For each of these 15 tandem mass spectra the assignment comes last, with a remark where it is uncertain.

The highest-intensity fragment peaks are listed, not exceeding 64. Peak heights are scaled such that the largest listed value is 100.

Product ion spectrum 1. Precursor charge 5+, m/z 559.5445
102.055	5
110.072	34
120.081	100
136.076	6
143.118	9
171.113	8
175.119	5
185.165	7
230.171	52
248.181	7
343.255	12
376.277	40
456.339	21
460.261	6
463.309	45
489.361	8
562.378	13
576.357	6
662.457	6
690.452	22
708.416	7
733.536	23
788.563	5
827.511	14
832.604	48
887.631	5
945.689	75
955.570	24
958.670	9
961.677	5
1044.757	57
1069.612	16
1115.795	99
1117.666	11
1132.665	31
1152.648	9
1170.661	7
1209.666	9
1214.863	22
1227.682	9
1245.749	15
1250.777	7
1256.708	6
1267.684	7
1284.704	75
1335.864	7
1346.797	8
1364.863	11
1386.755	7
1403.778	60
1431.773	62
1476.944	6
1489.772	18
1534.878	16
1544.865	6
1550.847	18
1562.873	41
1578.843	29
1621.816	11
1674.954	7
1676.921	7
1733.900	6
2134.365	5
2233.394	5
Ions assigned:
- 376.277: y1 +K[TMT6plex]
- 733.536: y2 +K[TMT6plex]
- 832.604: y3 +V
- 945.689: y4 +L
- 1044.757: y5 +V
- 1115.795: y6 +A
- 1214.863: y7 +V
- 343.255: b1 +[TMT6plex]-I
- 456.339: b2 +L
- 690.452: b4 +PH
- 827.511: b5 +H
- 955.570: b6 +Q
- 1069.612: b7 +N
- 1170.661: b8 +T
- 1227.682: b9 +G
- 1284.704: b10 +G
- 1431.773: b11 +F
- 1578.843: b12 +F
- 1152.648: b8-18
- 1209.666: b9-18
- 1267.684: b10-17
- 662.457: a4
- 1256.708: a10
- 1403.778: a11
- 1550.847: a12
- 143.118: internal-VA-28
- 171.113: internal-VA
- 110.072: H immonium
- 120.081: F immonium
- 230.171: cleaved tag
Putative peptide: [TMT6plex]-ILPHHQNTGGFFVAVLVK[TMT6plex]K[TMT6plex] picked at isotope +1 0.99
Calculated monoisotopic mass: 2791.6834 Da | Source protein: RNA cytosine C(5)-methyltransferase NSUN2 (NSUN2, Q08J23)

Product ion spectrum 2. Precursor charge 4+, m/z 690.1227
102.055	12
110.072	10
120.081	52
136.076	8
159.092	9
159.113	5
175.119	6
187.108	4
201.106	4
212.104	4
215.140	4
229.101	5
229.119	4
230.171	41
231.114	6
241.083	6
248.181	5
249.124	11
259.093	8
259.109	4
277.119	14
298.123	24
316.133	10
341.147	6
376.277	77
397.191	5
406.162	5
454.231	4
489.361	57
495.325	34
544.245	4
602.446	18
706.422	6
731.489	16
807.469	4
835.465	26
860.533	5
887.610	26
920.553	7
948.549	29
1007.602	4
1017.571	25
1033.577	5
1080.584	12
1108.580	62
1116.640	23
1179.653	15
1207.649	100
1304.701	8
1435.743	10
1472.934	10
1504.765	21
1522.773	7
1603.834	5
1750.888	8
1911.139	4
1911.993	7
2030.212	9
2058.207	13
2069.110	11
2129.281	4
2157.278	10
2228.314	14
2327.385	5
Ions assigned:
- 376.277: y1 +K[TMT6plex]
- 489.361: y2 +L
- 602.446: y3 +L
- 731.489: y4 +E
- 860.533: y5 +E
- 1007.602: y6 +F
- 495.325: b2 +K[TMT6plex]H
- 706.422: b4 +PN
- 835.465: b5 +E
- 948.549: b6 +I
- 1108.580: b7 +C[Carbamidomethyl]
- 1207.649: b8 +V
- 1304.701: b9 +P
- 1435.743: b10 +M
- 1522.773: b11 +S
- 1750.888: b13 +VE
- 1504.765: b11-18
- 1603.834: b12-18
- 807.469: a5
- 920.553: a6
- 1080.584: a7
- 1179.653: a8
- 159.113: internal-SV-28
- 187.108: internal-SV
- 201.106: internal-PM-28
- 212.104: internal-PN
- 229.101: internal-PM
- 229.119: internal-VE
- 241.083: internal-EE-18
- 249.124: internal-EF-28
- 259.093: internal-EE
- 259.109: internal-EF-18
- 277.119: internal-EF
- 298.123: internal-PMS-18
- 316.133: internal-PMS
- 341.147: internal-PNE
- 406.162: internal-EFE
- 454.231: internal-PNEI
- 544.245: internal-PMSVE
- 102.055: E immonium
- 110.072: H immonium
- 120.081: F immonium
- 230.171: cleaved tag
Putative peptide: K[TMT6plex]HPNEIC[Carbamidomethyl]VPMSVEFEELLK[TMT6plex] 0.99
Calculated monoisotopic mass: 2756.4647 Da | Source protein: Splicing factor 3A subunit 3 (SF3A3, Q12874)

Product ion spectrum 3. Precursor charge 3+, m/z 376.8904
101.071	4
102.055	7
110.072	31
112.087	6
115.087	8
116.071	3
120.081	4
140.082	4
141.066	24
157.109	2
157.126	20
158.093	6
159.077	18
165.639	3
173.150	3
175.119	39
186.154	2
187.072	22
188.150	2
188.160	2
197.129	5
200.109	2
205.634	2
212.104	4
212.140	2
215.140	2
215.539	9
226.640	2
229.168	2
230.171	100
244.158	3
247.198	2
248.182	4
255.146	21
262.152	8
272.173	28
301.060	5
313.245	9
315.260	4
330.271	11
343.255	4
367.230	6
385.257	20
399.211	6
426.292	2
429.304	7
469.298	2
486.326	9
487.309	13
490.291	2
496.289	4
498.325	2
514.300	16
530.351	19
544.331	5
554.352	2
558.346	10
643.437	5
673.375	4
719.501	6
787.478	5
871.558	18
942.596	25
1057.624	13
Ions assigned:
- 175.119: y1 +R
- 272.173: y2 +P
- 385.257: y3 +I
- 514.300: y4 +E
- 871.558: y5 +K[TMT6plex]
- 942.596: y6 +A
- 1057.624: y7 +D
- 187.072: b2 +AD
- 157.109: y1-18
- 158.093: y1-17
- 255.146: y2-17
- 496.289: y4-18
- 159.077: a2
- 544.331: internal-DAK[TMT6plex]
- 558.346: internal-AK[TMT6plex]E
- 673.375: internal-DAK[TMT6plex]E
- 102.055: E immonium
- 112.087: R-17 immonium
- 230.171: cleaved tag
Putative peptide: ADAK[TMT6plex]EIPR 0.99
Calculated monoisotopic mass: 1127.6502 Da | Source protein: Rho-associated protein kinase 2 (ROCK2, O75116)

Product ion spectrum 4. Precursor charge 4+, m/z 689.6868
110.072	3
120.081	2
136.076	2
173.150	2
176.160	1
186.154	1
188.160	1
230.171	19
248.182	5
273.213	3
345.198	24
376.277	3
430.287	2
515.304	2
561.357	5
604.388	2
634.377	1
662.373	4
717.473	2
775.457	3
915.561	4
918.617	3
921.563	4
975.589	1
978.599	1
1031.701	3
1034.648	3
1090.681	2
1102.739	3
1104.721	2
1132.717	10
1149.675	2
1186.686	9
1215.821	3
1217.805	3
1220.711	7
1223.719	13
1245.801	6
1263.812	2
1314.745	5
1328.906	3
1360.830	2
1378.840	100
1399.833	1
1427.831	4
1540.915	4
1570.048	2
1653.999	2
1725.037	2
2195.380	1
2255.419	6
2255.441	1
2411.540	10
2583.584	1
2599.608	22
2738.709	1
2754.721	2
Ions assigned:
- 376.277: y1 +K[TMT6plex]
- 561.357: y3 +GQ
- 918.617: y4 +K[TMT6plex]
- 1031.701: y5 +I
- 1102.739: y6 +A
- 1215.821: y7 +L
- 1328.906: y8 +L
- 1570.048: y10 +QI
- 2255.441: y15
- 2411.540: y17 +GV
- 345.198: b1 +[TMT6plex]-N[Deamidated]
- 915.561: b5
- 1186.686: b8 +VGD
- 1314.745: b9 +Q
- 1427.831: b10 +I
- 1540.915: b11 +L
- 1653.999: b12 +L
- 1725.037: b13 +A
- 2195.380: b15 +IK[TMT6plex]
- 1399.833: a10
- 230.171: cleaved tag
Putative peptide: [TMT6plex]-N[Deamidated]GVGK[TMT6plex]VGDQILLAIK[TMT6plex]GQK[TMT6plex] 0.99
Calculated monoisotopic mass: 2754.7143 Da | Source protein: Large ribosomal subunit protein uL14m (MRPL14, Q6P1L8)

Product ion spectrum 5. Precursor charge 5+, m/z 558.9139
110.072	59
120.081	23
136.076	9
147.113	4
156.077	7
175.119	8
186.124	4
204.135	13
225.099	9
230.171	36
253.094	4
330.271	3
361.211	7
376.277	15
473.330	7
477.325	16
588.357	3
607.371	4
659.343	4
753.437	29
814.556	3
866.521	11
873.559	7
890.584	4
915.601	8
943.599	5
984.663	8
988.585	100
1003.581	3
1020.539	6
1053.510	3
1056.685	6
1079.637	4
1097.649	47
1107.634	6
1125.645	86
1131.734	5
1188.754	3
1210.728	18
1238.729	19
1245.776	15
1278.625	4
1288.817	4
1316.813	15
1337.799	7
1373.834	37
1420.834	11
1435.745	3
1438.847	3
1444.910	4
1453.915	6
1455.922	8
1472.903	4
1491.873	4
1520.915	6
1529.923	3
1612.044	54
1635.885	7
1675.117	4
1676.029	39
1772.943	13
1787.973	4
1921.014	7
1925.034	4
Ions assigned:
- 376.277: y1 +K[TMT6plex]
- 477.325: y2 +T
- 753.437: y4 +FE
- 866.521: y5 +L
- 1003.581: y6 +H
- 873.559: b4
- 988.585: b5 +D
- 1125.645: b6 +H
- 1238.729: b7 +L
- 1337.799: b8 +V
- 1438.847: b9 +T
- 1787.973: b12 +AYN[Deamidated]
- 1925.034: b13 +H
- 588.357: y3-18
- 1435.745: y10-18
- 1107.634: b6-18
- 1420.834: b9-18
- 1491.873: b10-18
- 1097.649: a6
- 1210.728: a7
- 225.099: internal-DH-28
- 253.094: internal-DH
- 110.072: H immonium
- 120.081: F immonium
- 136.076: Y immonium
- 230.171: cleaved tag
Putative peptide: [TMT6plex]-TANK[TMT6plex]DHLVTAYN[Deamidated]HLFETK[TMT6plex] 0.95
Calculated monoisotopic mass: 2789.5321 Da | Source protein: Peptidyl-prolyl cis-trans isomerase FKBP3 (FKBP3, Q00688)

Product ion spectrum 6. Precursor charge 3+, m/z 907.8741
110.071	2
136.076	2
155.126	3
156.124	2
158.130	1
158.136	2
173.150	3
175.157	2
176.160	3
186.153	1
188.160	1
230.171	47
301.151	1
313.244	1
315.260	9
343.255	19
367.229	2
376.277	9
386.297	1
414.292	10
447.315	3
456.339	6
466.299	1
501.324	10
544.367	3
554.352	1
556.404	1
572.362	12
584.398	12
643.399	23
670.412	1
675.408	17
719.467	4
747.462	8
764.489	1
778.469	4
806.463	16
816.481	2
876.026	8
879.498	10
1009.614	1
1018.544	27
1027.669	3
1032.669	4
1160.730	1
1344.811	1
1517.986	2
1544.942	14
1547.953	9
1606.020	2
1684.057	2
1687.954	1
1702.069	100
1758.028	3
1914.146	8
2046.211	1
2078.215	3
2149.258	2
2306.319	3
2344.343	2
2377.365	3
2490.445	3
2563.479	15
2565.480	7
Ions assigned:
- 376.277: y1 +K[TMT6plex]
- 447.315: y2 +A
- 675.408: y4 +PM
- 1032.669: y5 +K[TMT6plex]
- 1160.730: y6 +Q
- 1517.986: y7 +K[TMT6plex]
- 1702.069: y9 +PS
- 1914.146: y11 +PD
- 2306.319: y15
- 2377.365: y16 +A
- 343.255: b1 +[TMT6plex]-L
- 414.292: b2 +A
- 501.324: b3 +S
- 572.362: b4 +A
- 643.399: b5 +A
- 806.463: b6 +Y
- 1018.544: b8 +PD
- 1687.954: b12
- 2344.343: b16
- 1684.057: y9-18
- 554.352: b4-18
- 315.260: a1
- 386.297: a2
- 544.367: a4
- 778.469: a6
- 301.151: internal-ASAA
- 670.412: internal-PSK[TMT6plex]Q
- 1027.669: internal-PSK[TMT6plex]QK[TMT6plex]
- 136.076: Y immonium
- 230.171: cleaved tag
Putative peptide: [TMT6plex]-LASAAYPDPSK[TMT6plex]QK[TMT6plex]PMAK[TMT6plex] picked at isotope +2 0.99
Calculated monoisotopic mass: 2718.5914 Da | Source protein: Tyrosine--tRNA ligase, cytoplasmic (YARS1, P54577)

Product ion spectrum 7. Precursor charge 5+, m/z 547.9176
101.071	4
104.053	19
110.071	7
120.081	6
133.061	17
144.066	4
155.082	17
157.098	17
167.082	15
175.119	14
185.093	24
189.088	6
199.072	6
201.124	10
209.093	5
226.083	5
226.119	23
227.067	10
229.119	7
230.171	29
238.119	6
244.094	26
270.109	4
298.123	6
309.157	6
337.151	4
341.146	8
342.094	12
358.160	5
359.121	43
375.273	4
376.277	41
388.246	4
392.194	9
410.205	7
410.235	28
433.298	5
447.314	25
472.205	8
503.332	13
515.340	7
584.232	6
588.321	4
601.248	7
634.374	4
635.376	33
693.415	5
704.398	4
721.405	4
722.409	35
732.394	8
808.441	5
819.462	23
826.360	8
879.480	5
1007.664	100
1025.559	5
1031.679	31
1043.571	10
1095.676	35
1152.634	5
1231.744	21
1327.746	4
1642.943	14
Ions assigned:
- 376.277: y1 +K[TMT6plex]
- 433.298: y2 +G
- 503.332: y5^2 +K[TMT6plex]SQ
- 1231.744: y7 +PE
- 341.146: b4-18
- 1327.746: b12-64
- 101.071: Q immonium
- 104.053: M immonium
- 230.171: cleaved tag
Putative peptide: SAAETVTK[TMT6plex]GGIM[Oxidation]LPEK[TMT6plex]SQGK[TMT6plex] 0.55

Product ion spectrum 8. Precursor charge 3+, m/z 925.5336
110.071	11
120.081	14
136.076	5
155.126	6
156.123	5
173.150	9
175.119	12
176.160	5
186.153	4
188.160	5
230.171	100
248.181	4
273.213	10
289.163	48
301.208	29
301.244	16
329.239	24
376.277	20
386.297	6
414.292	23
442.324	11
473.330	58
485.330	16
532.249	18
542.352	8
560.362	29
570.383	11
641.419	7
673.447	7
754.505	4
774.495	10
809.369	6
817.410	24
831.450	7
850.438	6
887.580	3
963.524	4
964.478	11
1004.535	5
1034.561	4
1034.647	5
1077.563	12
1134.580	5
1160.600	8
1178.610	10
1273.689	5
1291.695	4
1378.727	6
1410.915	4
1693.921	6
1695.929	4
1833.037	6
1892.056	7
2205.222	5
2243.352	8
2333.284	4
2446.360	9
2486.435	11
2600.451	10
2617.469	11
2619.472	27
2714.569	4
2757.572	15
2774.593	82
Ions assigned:
- 175.119: y1 +R
- 289.163: y3 +GG
- 532.249: y5 +QD
- 1004.535: y7 +K[TMT6plex]D
- 329.239: b1 +[TMT6plex]-V
- 442.324: b2 +L
- 570.383: b3 +Q
- 641.419: b4 +A
- 754.505: b5 +L
- 1410.915: b9
- 301.244: a1
- 230.171: cleaved tag
Putative peptide: [TMT6plex]-VLQALEGLK[TMT6plex]MVEK[TMT6plex]DQDGGR picked at isotope +1 0.99
Calculated monoisotopic mass: 2772.5776 Da | Source protein: Small ribosomal subunit protein eS19 (RPS19, P39019)

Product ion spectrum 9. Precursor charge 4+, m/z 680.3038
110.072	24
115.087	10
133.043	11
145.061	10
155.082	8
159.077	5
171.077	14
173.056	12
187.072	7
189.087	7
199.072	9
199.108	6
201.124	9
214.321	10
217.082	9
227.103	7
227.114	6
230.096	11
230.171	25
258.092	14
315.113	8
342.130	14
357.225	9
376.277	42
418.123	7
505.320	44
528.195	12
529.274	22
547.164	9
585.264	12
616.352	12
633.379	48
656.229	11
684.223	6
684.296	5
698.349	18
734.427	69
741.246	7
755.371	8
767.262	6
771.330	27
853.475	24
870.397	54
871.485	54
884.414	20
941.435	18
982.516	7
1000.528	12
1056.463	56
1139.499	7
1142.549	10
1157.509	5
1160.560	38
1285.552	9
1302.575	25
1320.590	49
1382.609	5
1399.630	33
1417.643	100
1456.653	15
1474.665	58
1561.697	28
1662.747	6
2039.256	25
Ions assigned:
- 376.277: y1 +K[TMT6plex]
- 505.320: y2 +E
- 633.379: y3 +Q
- 734.427: y4 +T
- 871.485: y5 +H
- 1000.528: y6 +E
- 1160.560: y7 +C[Carbamidomethyl]
- 1320.590: y8 +C[Carbamidomethyl]
- 1417.643: y9 +P
- 1474.665: y10 +G
- 1561.697: y11 +S
- 1662.747: y12 +T
- 173.056: b2 +GD
- 529.274: b5 +LSR
- 755.371: b7 +PE
- 870.397: b8 +D
- 941.435: b9 +A
- 1056.463: b10 +D
- 1157.509: b11 +T
- 616.352: y3-17
- 853.475: y5-18
- 982.516: y6-18
- 1142.549: y7-18
- 1302.575: y8-18
- 1399.630: y9-18
- 1456.653: y10-18
- 1139.499: b11-18
- 145.061: a2
- 155.082: internal-GP
- 159.077: internal-DA-28
- 171.077: internal-TS-18
- 187.072: internal-DA
- 189.087: internal-TS
- 199.072: internal-DT-18
- 199.108: internal-PE-28
- 201.124: internal-LS
- 217.082: internal-DT
- 227.103: internal-PE
- 230.096: internal-PC[Carbamidomethyl]-28
- 258.092: internal-PC[Carbamidomethyl]
- 315.113: internal-GPC[Carbamidomethyl]
- 342.130: internal-PED
- 357.225: internal-LSR
- 418.123: internal-PC[Carbamidomethyl]C[Carbamidomethyl]
- 528.195: internal-PEDAD
- 547.164: internal-PC[Carbamidomethyl]C[Carbamidomethyl]E
- 684.223: internal-PC[Carbamidomethyl]C[Carbamidomethyl]EH
- 110.072: H immonium
- 133.043: C(cam) immonium
- 230.171: cleaved tag
Putative peptide: GDLSRPEDADTSGPC[Carbamidomethyl]C[Carbamidomethyl]EHTQEK[TMT6plex] 0.99
Calculated monoisotopic mass: 2717.1860 Da | Source protein: Tether containing UBX domain for GLUT4 (ASPSCR1, Q9BZE9)

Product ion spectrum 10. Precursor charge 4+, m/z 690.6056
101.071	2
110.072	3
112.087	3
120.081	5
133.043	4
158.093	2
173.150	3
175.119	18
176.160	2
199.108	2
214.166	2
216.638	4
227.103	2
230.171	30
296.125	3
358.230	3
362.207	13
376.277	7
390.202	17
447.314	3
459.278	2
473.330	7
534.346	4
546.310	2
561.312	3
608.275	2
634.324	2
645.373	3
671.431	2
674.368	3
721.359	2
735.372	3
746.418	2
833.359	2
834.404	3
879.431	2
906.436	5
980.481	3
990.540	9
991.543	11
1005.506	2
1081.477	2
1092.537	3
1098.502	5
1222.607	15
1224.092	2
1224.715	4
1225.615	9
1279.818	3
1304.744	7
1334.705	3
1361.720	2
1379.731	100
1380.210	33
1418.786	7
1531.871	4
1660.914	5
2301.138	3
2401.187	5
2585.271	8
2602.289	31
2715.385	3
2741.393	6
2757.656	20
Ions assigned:
- 175.119: y1 +R
- 216.638: y3^2 +TR
- 561.312: y4 +E
- 1098.502: y8
- 2401.187: y17
- 358.230: b1 +[TMT6plex]-Q
- 459.278: b2 +T
- 546.310: b3 +S
- 674.368: b4 +Q
- 834.404: b5 +C[Carbamidomethyl]
- 1304.744: b7 +LK[TMT6plex]
- 1418.786: b8 +N
- 1531.871: b9 +L
- 1660.914: b10 +E
- 158.093: y1-17
- 833.359: y6-17
- 1081.477: y8-17
- 101.071: Q immonium
- 112.087: R-17 immonium
- 120.081: F immonium
- 133.043: C(cam) immonium
- 230.171: cleaved tag
Putative peptide: [TMT6plex]-QTSQC[Carbamidomethyl]LK[TMT6plex]NLETFC[Carbamidomethyl]EETRR picked at isotope +1 0.99
Calculated monoisotopic mass: 2757.3944 Da | Source protein: Leucine--tRNA ligase, cytoplasmic (LARS1, Q9P2J5)

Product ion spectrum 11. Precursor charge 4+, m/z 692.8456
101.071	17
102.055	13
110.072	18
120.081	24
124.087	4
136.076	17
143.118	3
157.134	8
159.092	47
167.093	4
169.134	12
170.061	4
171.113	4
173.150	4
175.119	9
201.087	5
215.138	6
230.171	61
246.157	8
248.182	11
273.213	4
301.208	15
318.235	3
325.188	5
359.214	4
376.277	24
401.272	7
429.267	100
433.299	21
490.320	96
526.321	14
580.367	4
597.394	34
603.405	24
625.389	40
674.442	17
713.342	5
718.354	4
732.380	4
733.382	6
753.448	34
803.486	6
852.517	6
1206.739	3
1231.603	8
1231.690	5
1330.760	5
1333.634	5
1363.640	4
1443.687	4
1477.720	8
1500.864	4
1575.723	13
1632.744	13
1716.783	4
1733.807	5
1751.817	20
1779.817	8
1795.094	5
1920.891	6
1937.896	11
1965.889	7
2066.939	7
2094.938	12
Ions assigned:
- 376.277: y1 +K[TMT6plex]
- 433.299: y2 +G
- 490.320: y3 +G
- 603.405: y4 +L
- 674.442: y5 +A
- 803.486: y6 +E
- 301.208: b1 +[TMT6plex]-A
- 429.267: b2 +Q
- 526.321: b3 +P
- 625.389: b4 +V
- 753.448: b5 +Q
- 852.517: b6 +V
- 1363.640: b11
- 1575.723: b13 +PD
- 1632.744: b14 +G
- 1779.817: b15 +F
- 1965.889: b16 +W
- 2094.938: b17 +E
- 273.213: a1
- 401.272: a2
- 597.394: a4
- 1751.817: a15
- 1937.896: a16
- 2066.939: a17
- 143.118: internal-VA-28
- 171.113: internal-VA
- 201.087: internal-EA
- 325.188: internal-QPV
- 101.071: Q immonium
- 102.055: E immonium
- 120.081: F immonium
- 159.092: W immonium
- 230.171: cleaved tag
Putative peptide: [TMT6plex]-AQPVQVAEGSEPDGFWEALGGK[TMT6plex] plus a calcium ion in place of two protons (+37.947 Da), site not determined 0.90
Source protein: Gelsolin (GSN, P06396)

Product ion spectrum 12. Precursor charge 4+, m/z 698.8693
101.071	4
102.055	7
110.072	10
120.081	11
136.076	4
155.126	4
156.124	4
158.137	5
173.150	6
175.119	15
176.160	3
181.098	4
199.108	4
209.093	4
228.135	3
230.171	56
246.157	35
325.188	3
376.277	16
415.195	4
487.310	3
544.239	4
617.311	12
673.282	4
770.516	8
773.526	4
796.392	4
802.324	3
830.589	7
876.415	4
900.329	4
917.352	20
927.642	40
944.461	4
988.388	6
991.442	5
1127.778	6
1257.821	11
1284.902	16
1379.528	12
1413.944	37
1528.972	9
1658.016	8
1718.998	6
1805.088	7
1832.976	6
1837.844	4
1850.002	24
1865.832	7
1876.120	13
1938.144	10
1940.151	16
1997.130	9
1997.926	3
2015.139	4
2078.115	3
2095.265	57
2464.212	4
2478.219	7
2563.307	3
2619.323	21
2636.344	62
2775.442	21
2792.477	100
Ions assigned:
- 376.277: y1 +K[TMT6plex]
- 830.589: y3 +PK[TMT6plex]
- 927.642: y4 +P
- 1284.902: y5 +K[TMT6plex]
- 1413.944: y6 +E
- 1528.972: y7 +D
- 1658.016: y8 +E
- 1805.088: y9 +F
- 1876.120: y10 +A
- 2636.344: y16
- 415.195: b3 +REE
- 544.239: b4 +E
- 673.282: b5 +E
- 802.324: b6 +E
- 917.352: b7 +D
- 988.388: b8 +A
- 1379.528: b11 +FED
- 1865.832: b13 +EK[TMT6plex]
- 2619.323: y16-17
- 900.329: b7-17
- 1837.844: a13
- 2792.477: precursor
- 102.055: E immonium
- 120.081: F immonium
- 230.171: cleaved tag
Putative peptide: REEEEEDAFEDEK[TMT6plex]PPK[TMT6plex]K[TMT6plex] 0.99
Calculated monoisotopic mass: 2791.4485 Da | Source protein: DNA repair protein complementing XP-C cells (XPC, Q01831)

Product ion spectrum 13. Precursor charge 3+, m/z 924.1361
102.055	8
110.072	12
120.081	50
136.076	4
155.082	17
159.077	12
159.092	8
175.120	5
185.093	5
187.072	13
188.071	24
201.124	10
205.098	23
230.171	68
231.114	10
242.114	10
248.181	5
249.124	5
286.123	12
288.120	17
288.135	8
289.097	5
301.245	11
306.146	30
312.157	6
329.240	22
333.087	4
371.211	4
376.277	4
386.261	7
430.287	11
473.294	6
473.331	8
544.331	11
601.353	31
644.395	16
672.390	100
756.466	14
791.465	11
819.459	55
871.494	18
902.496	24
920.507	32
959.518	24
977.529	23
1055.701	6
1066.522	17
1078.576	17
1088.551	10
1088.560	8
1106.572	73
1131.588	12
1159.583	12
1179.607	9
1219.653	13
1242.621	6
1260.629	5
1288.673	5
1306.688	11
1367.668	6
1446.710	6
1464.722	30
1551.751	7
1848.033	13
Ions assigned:
- 205.098: y1 +W
- 306.146: y2 +T
- 1066.522: y7
- 1179.607: y8 +I
- 1367.668: y10 +GM
- 1464.722: y11 +P
- 1551.751: y12 +S
- 329.240: b1 +[TMT6plex]-V
- 430.287: b2 +T
- 544.331: b3 +N
- 601.353: b4 +G
- 672.390: b5 +A
- 819.459: b6 +F
- 920.507: b7 +T
- 977.529: b8 +G
- 1106.572: b9 +E
- 1219.653: b10 +I
- 1306.688: b11 +S
- 288.135: y2-18
- 1446.710: y11-18
- 902.496: b7-18
- 959.518: b8-18
- 1088.560: b9-18
- 1288.673: b11-18
- 301.245: a1
- 644.395: a5
- 791.465: a6
- 1078.576: a9
- 155.082: internal-PG
- 159.077: internal-TG
- 185.093: internal-SP
- 187.072: internal-GE
- 201.124: internal-IS
- 231.114: internal-FT-18
- 242.114: internal-SPG
- 249.124: internal-FT
- 286.123: internal-PGM
- 288.120: internal-TGE
- 289.097: internal-C[Carbamidomethyl]GA
- 333.087: internal-DC[Carbamidomethyl]G
- 473.294: internal-K[TMT6plex]D
- 756.466: internal-PGMIK[TMT6plex]
- 871.494: internal-PGMIK[TMT6plex]D
- 102.055: E immonium
- 120.081: F immonium
- 159.092: W immonium
- 230.171: cleaved tag
Putative peptide: [TMT6plex]-VTNGAFTGEISPGMIK[TMT6plex]DC[Carbamidomethyl]GATW 0.99
Calculated monoisotopic mass: 2769.3872 Da | Source protein: Triosephosphate isomerase (TPI1, P60174)

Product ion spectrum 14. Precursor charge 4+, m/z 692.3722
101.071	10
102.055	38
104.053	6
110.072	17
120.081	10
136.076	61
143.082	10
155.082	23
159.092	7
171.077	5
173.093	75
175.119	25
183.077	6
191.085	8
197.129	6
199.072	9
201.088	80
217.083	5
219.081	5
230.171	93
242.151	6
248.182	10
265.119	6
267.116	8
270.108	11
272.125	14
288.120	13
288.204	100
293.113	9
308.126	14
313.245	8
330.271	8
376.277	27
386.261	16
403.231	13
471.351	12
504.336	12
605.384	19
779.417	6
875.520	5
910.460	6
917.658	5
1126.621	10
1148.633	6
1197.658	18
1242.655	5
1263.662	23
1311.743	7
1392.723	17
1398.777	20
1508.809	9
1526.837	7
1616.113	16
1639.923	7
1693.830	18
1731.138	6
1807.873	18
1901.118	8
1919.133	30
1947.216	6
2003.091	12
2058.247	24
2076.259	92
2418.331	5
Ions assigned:
- 376.277: y1 +K[TMT6plex]
- 504.336: y2 +Q
- 605.384: y3 +T
- 875.520: b3 +[TMT6plex]-C[Carbamidomethyl]QK[TMT6plex]
- 1148.633: b5 +IC[Carbamidomethyl]
- 1263.662: b6 +D
- 101.071: Q immonium
- 159.092: W immonium
- 230.171: cleaved tag
Putative peptide: [TMT6plex]-C[Carbamidomethyl]QK[TMT6plex]IC[Carbamidomethyl]DQWDNLGALTQK[TMT6plex] picked at isotope +1 0.80

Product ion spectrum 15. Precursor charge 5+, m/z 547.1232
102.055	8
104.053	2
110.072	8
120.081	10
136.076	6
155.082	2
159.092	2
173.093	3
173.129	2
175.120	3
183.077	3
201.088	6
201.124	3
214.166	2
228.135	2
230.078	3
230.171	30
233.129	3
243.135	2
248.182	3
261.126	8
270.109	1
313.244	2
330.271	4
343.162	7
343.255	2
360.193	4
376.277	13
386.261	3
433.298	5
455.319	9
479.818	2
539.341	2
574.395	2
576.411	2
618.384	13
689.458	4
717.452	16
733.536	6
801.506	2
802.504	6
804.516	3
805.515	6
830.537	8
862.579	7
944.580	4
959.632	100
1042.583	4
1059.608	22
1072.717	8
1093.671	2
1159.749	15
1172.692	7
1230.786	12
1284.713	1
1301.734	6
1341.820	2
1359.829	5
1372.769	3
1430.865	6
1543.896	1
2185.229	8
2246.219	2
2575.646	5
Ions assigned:
- 376.277: y1 +K[TMT6plex]
- 733.536: y2 +K[TMT6plex]
- 862.579: y3 +E
- 959.632: y4 +P
- 1072.717: y5 +L
- 1159.749: y6 +S
- 1230.786: y7 +A
- 1359.829: y8 +E
- 1430.865: y9 +A
- 455.319: b2 +K[TMT6plex]P
- 618.384: b3 +Y
- 717.452: b4 +V
- 830.537: b5 +L
- 944.580: b6 +N
- 1059.608: b7 +D
- 1172.692: b8 +L
- 1301.734: b9 +E
- 1372.769: b10 +A
- 1341.820: y8-18
- 1042.583: b7-17
- 1284.713: b9-17
- 330.271: a1
- 689.458: a4
- 173.093: internal-EA-28
- 173.129: internal-SL-28
- 183.077: internal-EA-18
- 201.088: internal-EA
- 201.124: internal-SL
- 228.135: internal-LN
- 230.078: internal-ND
- 233.129: internal-PY-28
- 243.135: internal-LE
- 261.126: internal-PY
- 343.162: internal-LND
- 360.193: internal-PYV
- 102.055: E immonium
- 136.076: Y immonium
- 230.171: cleaved tag
Putative peptide: K[TMT6plex]PYVLNDLEAEASLPEK[TMT6plex]K[TMT6plex] 0.60; [TMT6plex]-KPYVLNDLEAEASLPEK[TMT6plex]K[TMT6plex] 0.40
Source protein: Nucleolar protein 16 (NOP16, Q9Y3C1)

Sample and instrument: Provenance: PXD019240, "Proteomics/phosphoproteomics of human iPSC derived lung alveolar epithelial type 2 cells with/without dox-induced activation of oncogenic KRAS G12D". The sample is from Homo sapiens. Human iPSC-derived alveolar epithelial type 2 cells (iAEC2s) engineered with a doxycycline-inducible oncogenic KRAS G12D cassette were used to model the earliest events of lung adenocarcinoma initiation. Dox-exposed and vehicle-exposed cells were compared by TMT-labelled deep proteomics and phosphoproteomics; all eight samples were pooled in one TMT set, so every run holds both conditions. The enzyme used for digestion was trypsin. Instrument of acquisition: Q Exactive HF-X. Fragment peaks have been charge-reduced to 1+ wherever their charge could be determined.